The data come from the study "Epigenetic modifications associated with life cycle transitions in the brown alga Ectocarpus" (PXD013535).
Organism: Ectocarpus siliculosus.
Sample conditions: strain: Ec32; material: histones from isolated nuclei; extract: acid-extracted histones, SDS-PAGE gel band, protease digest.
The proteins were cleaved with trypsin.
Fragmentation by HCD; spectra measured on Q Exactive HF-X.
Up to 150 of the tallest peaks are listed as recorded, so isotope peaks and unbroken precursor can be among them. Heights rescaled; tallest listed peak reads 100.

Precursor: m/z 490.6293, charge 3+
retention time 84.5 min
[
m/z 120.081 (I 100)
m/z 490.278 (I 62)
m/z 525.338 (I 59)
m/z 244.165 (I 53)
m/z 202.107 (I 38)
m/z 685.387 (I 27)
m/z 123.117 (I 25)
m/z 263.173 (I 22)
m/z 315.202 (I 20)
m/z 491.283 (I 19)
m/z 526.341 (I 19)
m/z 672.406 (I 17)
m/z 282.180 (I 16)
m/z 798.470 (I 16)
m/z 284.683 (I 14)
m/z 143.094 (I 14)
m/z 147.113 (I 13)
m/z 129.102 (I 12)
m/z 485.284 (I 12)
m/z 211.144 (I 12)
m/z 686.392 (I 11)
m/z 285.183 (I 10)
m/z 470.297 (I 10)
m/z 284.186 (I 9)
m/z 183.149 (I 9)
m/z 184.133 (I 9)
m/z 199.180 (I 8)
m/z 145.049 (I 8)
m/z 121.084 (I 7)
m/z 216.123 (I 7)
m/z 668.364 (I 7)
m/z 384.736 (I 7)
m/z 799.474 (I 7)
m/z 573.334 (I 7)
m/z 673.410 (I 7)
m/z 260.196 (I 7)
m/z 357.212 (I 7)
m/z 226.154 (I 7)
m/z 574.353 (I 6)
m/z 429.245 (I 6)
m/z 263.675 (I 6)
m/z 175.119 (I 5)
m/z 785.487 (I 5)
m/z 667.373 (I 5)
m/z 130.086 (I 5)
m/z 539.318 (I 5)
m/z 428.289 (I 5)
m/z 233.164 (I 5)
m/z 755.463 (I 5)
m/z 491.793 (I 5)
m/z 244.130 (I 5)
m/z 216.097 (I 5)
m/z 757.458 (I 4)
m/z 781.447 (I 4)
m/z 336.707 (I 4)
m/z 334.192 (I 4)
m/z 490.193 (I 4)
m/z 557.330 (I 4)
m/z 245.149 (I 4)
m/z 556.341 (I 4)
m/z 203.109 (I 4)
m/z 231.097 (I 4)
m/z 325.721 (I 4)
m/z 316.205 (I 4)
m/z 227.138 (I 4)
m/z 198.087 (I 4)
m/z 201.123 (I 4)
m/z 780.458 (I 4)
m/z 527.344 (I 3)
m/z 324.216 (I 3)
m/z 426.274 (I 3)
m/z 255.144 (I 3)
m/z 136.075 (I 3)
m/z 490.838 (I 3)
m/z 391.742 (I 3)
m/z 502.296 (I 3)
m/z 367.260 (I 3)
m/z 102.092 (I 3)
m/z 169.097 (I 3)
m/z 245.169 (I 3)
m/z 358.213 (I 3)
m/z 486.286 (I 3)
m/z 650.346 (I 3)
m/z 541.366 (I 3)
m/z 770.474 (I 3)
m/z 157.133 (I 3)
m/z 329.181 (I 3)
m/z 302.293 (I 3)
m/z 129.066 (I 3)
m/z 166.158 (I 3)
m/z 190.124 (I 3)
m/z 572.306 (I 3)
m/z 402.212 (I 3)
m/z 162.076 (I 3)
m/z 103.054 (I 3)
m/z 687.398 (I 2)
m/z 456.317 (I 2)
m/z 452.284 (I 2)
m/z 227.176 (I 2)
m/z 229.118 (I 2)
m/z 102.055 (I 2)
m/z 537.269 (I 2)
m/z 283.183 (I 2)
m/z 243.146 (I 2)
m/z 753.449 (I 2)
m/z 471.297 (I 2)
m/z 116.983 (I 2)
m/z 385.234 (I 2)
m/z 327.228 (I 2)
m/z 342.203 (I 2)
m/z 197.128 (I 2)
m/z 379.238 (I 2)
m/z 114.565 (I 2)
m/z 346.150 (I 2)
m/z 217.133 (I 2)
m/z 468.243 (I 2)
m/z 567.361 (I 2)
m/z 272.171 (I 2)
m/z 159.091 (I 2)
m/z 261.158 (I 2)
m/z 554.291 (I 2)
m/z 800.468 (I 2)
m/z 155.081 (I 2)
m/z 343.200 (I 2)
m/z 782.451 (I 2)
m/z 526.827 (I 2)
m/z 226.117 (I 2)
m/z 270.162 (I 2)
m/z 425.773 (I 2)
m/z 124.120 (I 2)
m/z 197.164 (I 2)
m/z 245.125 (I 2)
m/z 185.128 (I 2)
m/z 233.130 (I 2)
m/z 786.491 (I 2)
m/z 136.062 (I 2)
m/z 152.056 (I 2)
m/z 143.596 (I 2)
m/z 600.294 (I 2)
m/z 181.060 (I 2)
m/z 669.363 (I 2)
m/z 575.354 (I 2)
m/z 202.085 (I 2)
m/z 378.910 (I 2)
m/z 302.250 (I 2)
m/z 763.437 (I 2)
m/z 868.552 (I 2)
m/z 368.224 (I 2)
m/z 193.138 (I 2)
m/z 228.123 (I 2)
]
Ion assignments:
120.081,imm(F)
121.084,imm(F) M+1
129.102,y1-H2O
130.086,y1-NH3
147.113,y1
157.133,int LA-CO
169.097,int AP
183.149,int PL-CO
185.128,int LA
198.087,int SQ-H2O
199.180,int LL-CO
201.123,int LS
211.144,int PL
216.097,int SQ
226.117,b2-H2O
226.154,y2-H2O
227.138,y2-NH3
227.176,int LL
229.118,int DL
233.164,int LF-CO
244.130,b2
244.165,y2
245.169,y2 M+1
261.158,int LF
263.173,y5^2
263.675,y5^2 M+1
270.162,b5-H2O^2
282.180,int PLA
283.183,int PLA M+1
315.202,y3
316.205,y3 M+1
329.181,int LSQ
334.192,b6-H2O^2
336.707,y6^2
342.203,int DLL
343.200,b6^2
357.212,b3
358.213,int LFP
384.736,y7-NH3^2
385.234,y7-NH3^2 M+1
428.289,y4
452.284,b4-H2O
470.297,b4
471.297,int LFPL
525.338,y5
526.341,y5 M+1
527.344,y5 M+2
539.318,b5-H2O
557.330,b5
667.373,b6-H2O
668.364,b6-NH3
669.363,b6-NH3 M+1
672.406,y6
673.410,y6 M+1
685.387,b6
686.392,b6 M+1
687.398,b6 M+2
770.474,a7
780.458,b7-H2O
781.447,b7-NH3
782.451,b7-NH3 M+1
785.487,y7
786.491,y7 M+1
798.470,b7
799.474,b7 M+1
Sequence: KDLLSQLFPLAPK
Certainty: 0.99
Mods: none
Calculated mass: 1468.8654 Da
Precursor error: +0.5 ppm
Intensity explained: 58%
Bond coverage: 11 of 12
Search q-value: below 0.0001
Residues whose order the peaks leave open: K1-D2